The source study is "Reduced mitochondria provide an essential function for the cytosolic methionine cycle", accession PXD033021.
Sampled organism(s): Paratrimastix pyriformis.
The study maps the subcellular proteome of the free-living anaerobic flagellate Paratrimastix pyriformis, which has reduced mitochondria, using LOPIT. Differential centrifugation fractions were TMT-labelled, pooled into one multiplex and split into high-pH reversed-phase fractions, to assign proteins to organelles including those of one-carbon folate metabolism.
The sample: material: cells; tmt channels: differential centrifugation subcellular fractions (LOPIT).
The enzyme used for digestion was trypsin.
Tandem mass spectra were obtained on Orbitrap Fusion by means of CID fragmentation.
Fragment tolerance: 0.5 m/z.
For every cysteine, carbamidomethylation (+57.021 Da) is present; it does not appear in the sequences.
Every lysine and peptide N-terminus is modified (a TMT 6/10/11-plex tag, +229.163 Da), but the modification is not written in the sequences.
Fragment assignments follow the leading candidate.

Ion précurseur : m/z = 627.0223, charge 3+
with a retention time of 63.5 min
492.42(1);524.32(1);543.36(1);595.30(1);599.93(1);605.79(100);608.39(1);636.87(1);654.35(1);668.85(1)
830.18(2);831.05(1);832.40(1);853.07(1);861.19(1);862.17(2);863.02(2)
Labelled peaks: none
Top candidate: ALEM(ox)KPYPTQAR (probable, 90%)
Mods: oxidation on M4
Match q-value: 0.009
Observed mass: 1878.045 Da
Order not shown by the fragments: A1-R12